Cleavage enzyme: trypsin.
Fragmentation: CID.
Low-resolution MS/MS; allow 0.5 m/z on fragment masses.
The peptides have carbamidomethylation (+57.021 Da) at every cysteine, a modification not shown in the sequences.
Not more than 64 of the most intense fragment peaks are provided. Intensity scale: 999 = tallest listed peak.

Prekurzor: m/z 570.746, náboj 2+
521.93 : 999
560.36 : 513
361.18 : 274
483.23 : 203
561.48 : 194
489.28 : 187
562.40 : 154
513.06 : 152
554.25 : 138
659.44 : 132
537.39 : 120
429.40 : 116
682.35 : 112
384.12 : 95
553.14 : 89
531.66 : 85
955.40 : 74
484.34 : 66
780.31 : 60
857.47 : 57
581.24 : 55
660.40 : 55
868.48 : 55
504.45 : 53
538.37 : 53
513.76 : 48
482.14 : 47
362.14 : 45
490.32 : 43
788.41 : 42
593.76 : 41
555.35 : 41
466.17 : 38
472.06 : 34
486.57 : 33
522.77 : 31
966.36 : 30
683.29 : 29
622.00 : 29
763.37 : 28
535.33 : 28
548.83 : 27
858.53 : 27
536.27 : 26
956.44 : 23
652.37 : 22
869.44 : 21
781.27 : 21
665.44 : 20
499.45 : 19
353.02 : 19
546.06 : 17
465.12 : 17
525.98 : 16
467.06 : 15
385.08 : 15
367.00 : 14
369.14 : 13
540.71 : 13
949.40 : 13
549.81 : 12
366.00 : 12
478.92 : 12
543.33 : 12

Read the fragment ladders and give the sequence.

In neutral form, the 2+ precursor at m/z 570.746 has a mass of 1139.477 Da.

For the y series, read from the C-terminus and start from water plus a proton (19.018):
y2 361.18: +342.16 = a gap that could be R + W
y3 489.28: +128.10 = K/Q
y4 560.36: +71.08 = A
y5 659.44: +99.08 = V
y6 788.41: +128.97 = E
y ion 955.40: +166.99 = a gap, not read here
End of the y ladder to MH+: 185.08 = a gap that could be A + N, or G + K/Q

Reading the b ions from the N-terminus, with a proton (1.007) as the start:
b ion 482.14: +481.13 = a gap, not read here
b ion 581.24: +99.10 = V
b ion 652.37: +71.13 = A
b ion 780.31: +127.94 = K/Q
b ion 966.36: +186.05 = W
Subtract the last b ion from the whole peptide (MH+, less water): 156.11 = R

These steps get as far as [185.08][166.99]EVA(K/Q)WR, leaving the gaps open.

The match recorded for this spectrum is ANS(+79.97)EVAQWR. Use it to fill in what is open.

185.08 = AN (calculated 185.080)
166.99 = S(+79.97) (calculated 166.998)
Its calculated mass is 1139.476 Da, and the precursor gives 1139.477.

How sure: firm, 99%
Fragment ions: y2 at 361.18, y2 iso1 at 362.14, b4-H3PO4 at 384.12, b4-H3PO4 iso1 at 385.08, y7-H3PO4++ at 429.40, b4 at 482.14, b5-H3PO4 at 483.23, b5-H3PO4 iso1 at 484.34, y3 at 489.28, y3 iso1 at 490.32, p-H3PO4++ at 521.93, y8++ at 535.33, b6-H3PO4 at 554.25, b6-H3PO4 iso1 at 555.35, y4 at 560.36, y4 iso1 at 561.48, b5 at 581.24, b6 at 652.37, y5 at 659.44, y5 iso1 at 660.40, b7-H3PO4 at 682.35, b7-H3PO4 iso1 at 683.29, b7-NH3 at 763.37, b7 at 780.31, b7 iso1 at 781.27, y6 at 788.41, y7-H3PO4 at 857.47, y7-H3PO4 iso1 at 858.53, b8-H3PO4 at 868.48, b8-H3PO4 iso1 at 869.44, y7 at 955.40, y7 iso1 at 956.44, b8 at 966.36